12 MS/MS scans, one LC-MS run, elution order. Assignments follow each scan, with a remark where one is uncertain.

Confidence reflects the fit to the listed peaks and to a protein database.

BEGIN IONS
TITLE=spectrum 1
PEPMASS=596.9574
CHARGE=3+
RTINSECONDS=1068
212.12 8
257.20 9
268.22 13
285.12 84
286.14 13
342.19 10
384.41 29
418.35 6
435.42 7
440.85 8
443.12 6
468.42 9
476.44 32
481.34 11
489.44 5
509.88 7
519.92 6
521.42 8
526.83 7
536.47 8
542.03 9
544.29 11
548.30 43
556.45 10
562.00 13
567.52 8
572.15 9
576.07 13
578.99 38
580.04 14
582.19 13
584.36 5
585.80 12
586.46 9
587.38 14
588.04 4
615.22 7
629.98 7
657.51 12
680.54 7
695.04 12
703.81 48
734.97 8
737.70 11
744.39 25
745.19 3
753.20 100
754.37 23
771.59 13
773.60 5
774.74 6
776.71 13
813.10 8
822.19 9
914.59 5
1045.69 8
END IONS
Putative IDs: {"FHVEEEGK[+57.0215]GKDASGNK": "low", "FHVEEEGKGKD[+57.0215]ASGNK": "very low", "FHVEEEGKGK[+57.0215]DASGNK": "very low"}
The doubt is over which residue is modified.
Fragment matches for the leading candidate:
257.20	b4²⁺ or a2
285.12	b2
384.41	b3
476.44	y5
481.34	y9²⁺
509.88	y10²⁺
548.30	y15³⁺
629.98	y12-H2O²⁺
657.51	b11²⁺
703.81	y13²⁺
753.20	y14²⁺
771.59	b6
776.71	y8

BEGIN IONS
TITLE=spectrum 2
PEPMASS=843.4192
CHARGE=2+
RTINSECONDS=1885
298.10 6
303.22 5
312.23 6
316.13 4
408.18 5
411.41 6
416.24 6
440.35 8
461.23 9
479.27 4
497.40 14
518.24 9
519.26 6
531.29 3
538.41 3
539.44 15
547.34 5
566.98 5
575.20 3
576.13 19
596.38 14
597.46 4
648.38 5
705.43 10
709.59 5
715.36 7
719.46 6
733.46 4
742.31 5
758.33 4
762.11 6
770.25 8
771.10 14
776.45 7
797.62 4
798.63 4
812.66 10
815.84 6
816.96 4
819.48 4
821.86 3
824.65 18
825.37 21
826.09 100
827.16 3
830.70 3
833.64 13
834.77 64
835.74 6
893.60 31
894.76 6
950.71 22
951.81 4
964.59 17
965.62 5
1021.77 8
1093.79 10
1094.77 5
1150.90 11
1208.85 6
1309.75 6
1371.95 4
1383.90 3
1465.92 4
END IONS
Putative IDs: {"QE[+57.0215]YDEAGPSIVHRK": "low", "QEYDEAGPSIVH[+57.0215]RK": "very low", "[+57.0215]-QEYDEAGPSIVHRK": "very low"}
The doubt is over which residue is modified.
Fragment matches for the leading candidate:
298.10	b2-NH3
303.22	y2
440.35	y3
461.23	b3-NH3
539.44	y4
547.34	y10²⁺
575.20	b4-H2O
576.13	b4-NH3
705.43	b5-NH3
776.45	b6-NH3
819.48	y7-NH3
834.77	p-H2O²⁺
893.60	y8
894.76	y8 M+1
964.59	y9
965.62	y9 M+1
1093.79	y10
1094.77	y10 M+1
1208.85	y11

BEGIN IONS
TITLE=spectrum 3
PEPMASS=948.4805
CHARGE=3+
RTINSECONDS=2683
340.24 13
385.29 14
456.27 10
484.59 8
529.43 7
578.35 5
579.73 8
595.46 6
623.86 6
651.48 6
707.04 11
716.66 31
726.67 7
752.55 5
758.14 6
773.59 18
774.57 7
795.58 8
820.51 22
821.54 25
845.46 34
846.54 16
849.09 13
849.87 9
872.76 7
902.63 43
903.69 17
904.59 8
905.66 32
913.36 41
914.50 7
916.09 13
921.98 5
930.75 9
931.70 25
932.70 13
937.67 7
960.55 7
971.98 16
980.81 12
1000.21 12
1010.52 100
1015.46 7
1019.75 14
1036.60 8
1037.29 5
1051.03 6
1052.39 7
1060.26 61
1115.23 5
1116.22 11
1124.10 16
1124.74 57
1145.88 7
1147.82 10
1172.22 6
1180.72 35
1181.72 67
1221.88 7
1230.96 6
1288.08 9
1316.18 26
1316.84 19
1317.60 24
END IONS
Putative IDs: {"VLGDVIEVH[+57.0215]GKHEERQDEHGFISR": "low", "VLGDVIE[+57.0215]VHGKHEERQDEHGFISR": "very low", "VLGDVIEVHGKHEERQD[+57.0215]EHGFISR": "very low", "VLGDVIEVHGKHEERQDEH[+57.0215]GFISR": "very low"}
The doubt is over which residue is modified.
Fragment matches for the leading candidate:
385.29	b4
484.59	b5
707.04	y17³⁺
716.66	y6
726.67	b7
820.51	y13²⁺
845.46	y7
846.54	y7 M+1
913.36	y15²⁺
960.55	y8
1000.21	b17²⁺
1019.75	b9
1115.23	y18-H2O²⁺
1124.10	y18²⁺ or b19-H2O²⁺
1180.72	y19²⁺
1288.08	y21²⁺
1316.18	y22²⁺

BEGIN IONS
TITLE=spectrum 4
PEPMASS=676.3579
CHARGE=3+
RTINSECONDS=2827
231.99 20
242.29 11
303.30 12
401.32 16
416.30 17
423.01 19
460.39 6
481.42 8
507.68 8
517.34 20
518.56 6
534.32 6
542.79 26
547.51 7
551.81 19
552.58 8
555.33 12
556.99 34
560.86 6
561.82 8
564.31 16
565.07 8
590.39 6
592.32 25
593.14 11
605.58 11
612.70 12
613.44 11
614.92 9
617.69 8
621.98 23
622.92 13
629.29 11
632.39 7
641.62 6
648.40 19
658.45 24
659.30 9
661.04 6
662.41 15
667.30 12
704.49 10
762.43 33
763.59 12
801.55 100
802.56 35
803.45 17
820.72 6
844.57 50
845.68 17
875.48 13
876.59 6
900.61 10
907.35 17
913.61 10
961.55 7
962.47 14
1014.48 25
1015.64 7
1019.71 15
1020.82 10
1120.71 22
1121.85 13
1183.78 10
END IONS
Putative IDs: {"[+43.0058]-AASGTKEDPNLVPSISNKR": "low", "AASGTK[+43.0058]EDPNLVPSISNKR": "very low"}
The doubt is over which residue is modified.
Fragment matches for the leading candidate:
303.30	y2
401.32	y7²⁺
507.68	y9²⁺ or b10²⁺
555.33	b11-H2O²⁺ or y10-H2O²⁺
564.31	b11²⁺ or y10²⁺
614.92	y17³⁺
662.41	b13²⁺
704.49	y6
762.43	b15²⁺
801.55	y7
802.56	y7 M+1
900.61	y8
1014.48	b10
1015.64	b10 M+1

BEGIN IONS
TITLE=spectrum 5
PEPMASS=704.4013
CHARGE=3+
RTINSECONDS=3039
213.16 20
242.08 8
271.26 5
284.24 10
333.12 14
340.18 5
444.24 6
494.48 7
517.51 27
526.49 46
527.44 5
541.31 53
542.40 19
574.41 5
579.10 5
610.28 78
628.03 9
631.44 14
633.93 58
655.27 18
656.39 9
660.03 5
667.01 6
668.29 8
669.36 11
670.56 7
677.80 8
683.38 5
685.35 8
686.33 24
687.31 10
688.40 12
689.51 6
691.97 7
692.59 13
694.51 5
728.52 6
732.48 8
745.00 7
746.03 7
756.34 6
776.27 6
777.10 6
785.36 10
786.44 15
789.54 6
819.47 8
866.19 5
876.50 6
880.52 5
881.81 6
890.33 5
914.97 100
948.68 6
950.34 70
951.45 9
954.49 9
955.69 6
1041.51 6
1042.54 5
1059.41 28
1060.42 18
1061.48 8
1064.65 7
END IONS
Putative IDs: {"IVAPGKGILAAD[+57.0215]ESTGSIAKR": "very low", "IVAPGK[+57.0215]GILAADESTGSIAKR": "very low", "IVAPGKGILAADE[+57.0215]STGSIAKR": "very low"}
The doubt is over which residue is modified.
Fragment matches for the leading candidate:
213.16	b2
284.24	b3
574.41	y5
610.28	y18³⁺
631.44	y6
633.93	y19³⁺
688.40	y13²⁺
732.48	y7
745.00	y14²⁺
819.47	y8
866.19	y17²⁺
914.97	y18²⁺
948.68	y9
950.34	y19²⁺

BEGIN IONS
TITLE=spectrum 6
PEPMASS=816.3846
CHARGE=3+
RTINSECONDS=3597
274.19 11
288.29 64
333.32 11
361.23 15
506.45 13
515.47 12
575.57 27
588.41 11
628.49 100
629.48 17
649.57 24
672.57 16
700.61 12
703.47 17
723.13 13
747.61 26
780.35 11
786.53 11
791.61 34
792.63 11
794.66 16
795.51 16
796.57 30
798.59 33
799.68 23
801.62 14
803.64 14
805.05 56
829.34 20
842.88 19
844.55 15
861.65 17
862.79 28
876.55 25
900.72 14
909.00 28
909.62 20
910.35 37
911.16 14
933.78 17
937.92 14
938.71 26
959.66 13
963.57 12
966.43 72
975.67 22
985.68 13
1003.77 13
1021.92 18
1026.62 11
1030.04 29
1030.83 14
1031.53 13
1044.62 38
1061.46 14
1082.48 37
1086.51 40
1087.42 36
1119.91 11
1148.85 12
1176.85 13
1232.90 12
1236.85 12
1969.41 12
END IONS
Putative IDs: {"[+57.0215]-KDLYANNVMSGGTTM[+15.9949]YPGIADR": "very low", "K[+57.0215]DLYANNVMSGGTTM[+15.9949]YPGIADR": "very low", "KD[+57.0215]LYANNVMSGGTTM[+15.9949]YPGIADR": "very low"}
The doubt is over which residue is modified.
Fragment matches for the leading candidate:
361.23	y3
628.49	y6
629.48	y6 M+1
786.53	y15²⁺
791.61	y7
792.63	y7 M+1
829.34	b15²⁺
876.55	b7
900.72	y17²⁺
910.35	b16²⁺
938.71	y8
975.67	b8

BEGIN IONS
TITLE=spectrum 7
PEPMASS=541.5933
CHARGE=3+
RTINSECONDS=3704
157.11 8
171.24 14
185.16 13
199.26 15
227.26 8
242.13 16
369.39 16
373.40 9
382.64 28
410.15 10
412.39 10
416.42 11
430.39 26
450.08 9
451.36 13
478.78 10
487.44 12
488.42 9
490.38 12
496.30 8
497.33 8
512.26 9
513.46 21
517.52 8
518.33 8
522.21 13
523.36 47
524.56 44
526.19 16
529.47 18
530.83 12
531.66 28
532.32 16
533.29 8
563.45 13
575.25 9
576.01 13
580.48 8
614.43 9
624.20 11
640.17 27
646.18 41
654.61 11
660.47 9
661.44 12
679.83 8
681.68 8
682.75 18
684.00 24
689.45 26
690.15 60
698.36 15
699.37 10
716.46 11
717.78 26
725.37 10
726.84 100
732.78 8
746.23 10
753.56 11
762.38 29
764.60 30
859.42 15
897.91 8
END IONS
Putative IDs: {"VAMSHFE[+57.0215]PSEYIR": "low", "VAMSH[+57.0215]FEPSEYIR": "very low"}
The doubt is over which residue is modified.
Fragment matches for the leading candidate:
157.11	y1-H2O
171.24	b2
430.39	b7²⁺
451.36	y3
478.78	b8²⁺
522.21	b9²⁺
526.19	b5
580.48	y4
661.44	y10²⁺
726.84	y11²⁺
762.38	y12²⁺
764.60	y6
859.42	b7

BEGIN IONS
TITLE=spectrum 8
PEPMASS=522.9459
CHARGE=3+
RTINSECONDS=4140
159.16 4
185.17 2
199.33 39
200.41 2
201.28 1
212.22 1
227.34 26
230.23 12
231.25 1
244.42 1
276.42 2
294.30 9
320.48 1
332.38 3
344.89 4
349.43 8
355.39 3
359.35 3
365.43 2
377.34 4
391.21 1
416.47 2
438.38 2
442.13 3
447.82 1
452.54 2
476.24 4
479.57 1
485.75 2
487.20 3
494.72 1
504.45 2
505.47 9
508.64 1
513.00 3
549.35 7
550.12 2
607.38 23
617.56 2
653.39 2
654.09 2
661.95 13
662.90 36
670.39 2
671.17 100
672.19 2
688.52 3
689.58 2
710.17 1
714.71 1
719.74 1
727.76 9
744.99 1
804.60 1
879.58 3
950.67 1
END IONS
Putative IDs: {"LLQDFFN[+0.9840]GKELNK": "medium", "LLQDFFNGKELN[+0.9840]K": "very low"}
The doubt is over which residue is modified.
Fragment matches for the leading candidate:
199.33	a2
227.34	b2
230.23	y6³⁺
344.89	y6²⁺
355.39	b3
549.35	y9²⁺
617.56	b5
661.95	y11-H2O²⁺
671.17	y11²⁺
688.52	y6
727.76	y12²⁺
879.58	b7

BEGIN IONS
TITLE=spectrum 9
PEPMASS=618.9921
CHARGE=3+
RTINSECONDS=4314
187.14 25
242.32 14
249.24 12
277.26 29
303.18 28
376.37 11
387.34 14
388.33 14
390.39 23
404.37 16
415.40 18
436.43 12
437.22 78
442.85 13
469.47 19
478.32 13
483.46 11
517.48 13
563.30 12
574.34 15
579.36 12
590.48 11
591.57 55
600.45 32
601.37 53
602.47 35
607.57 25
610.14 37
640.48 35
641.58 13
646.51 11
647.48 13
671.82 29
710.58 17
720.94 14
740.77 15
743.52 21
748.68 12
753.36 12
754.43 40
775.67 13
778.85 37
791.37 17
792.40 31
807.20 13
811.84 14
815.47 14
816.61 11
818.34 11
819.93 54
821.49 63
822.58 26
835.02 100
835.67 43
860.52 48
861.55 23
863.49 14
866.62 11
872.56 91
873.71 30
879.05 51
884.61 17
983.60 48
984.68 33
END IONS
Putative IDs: unknown

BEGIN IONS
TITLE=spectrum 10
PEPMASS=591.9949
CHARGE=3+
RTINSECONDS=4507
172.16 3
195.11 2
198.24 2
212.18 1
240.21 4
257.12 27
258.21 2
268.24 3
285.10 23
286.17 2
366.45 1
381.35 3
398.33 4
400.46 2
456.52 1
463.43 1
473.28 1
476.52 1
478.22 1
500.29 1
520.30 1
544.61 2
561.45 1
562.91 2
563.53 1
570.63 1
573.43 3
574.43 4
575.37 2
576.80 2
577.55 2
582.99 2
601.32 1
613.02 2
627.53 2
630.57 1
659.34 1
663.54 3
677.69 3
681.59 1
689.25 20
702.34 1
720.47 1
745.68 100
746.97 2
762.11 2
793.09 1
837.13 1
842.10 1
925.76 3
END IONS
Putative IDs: {"[+57.0215]-NILGGTVFREPIIC[+57.0215]K": "very low"}
Fragment matches:
172.16	b1
257.12	a2
268.24	b2-NH3
285.10	b2
381.35	b3-NH3
398.33	b3
689.25	y12²⁺
745.68	y13²⁺

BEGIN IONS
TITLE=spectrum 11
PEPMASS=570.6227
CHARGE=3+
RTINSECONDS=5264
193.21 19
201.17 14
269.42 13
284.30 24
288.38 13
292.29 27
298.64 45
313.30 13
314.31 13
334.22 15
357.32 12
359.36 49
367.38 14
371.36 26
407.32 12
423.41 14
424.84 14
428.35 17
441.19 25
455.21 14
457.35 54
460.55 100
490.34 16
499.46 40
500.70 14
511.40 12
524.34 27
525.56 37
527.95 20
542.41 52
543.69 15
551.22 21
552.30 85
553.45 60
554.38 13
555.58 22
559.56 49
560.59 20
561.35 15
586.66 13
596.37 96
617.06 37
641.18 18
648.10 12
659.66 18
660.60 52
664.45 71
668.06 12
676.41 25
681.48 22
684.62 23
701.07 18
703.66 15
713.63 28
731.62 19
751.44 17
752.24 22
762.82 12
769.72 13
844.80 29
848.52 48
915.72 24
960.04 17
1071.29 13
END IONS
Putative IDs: {"[+57.0215]-FSNEEIAMATVTALR": "very low", "FSNEE[+57.0215]IAMATVTALR": "very low", "FSNE[+57.0215]EIAMATVTALR": "very low"}
The doubt is over which residue is modified.
Fragment matches for the leading candidate:
288.38	y2
292.29	b2
359.36	y3
424.84	b7²⁺
460.55	y4
490.34	b8²⁺
559.56	y5
560.59	y5 M+1
617.06	b11-H2O²⁺
660.60	y6
664.45	b5
676.41	b12²⁺
713.63	y7-H2O
731.62	y7
848.52	b7
915.72	y9-H2O

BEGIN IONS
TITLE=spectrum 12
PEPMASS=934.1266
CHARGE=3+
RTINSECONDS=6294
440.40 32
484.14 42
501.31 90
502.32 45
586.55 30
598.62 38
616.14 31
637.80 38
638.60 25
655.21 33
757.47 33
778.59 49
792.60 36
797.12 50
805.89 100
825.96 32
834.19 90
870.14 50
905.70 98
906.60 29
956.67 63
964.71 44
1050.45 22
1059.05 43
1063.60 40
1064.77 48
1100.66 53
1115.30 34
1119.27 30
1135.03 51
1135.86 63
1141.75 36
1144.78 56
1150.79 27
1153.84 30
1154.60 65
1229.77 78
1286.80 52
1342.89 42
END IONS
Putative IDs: {"DATNVGDEGGFAPNILENNE[+57.0215]ALELLK": "very low", "DATNVGDEGGFAPNILENNEALE[+57.0215]LLK": "very low"}
The doubt is over which residue is modified.
Fragment matches for the leading candidate:
501.31	b5
834.19	y14²⁺
1063.60	b11
1064.77	y19²⁺
1100.66	y9
1150.79	y21²⁺
1229.77	y10
1342.89	y11

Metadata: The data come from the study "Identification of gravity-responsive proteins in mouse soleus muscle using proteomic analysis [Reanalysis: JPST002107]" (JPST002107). Taxon: Mus musculus. Sample details: strain: C57BL/6J; material: soleus muscle; treatment: spaceflight. Proteolytic enzyme: trypsin. Data were collected on LTQ Orbitrap Elite. Fragments were measured at unit resolution, so match them within 0.5 m/z.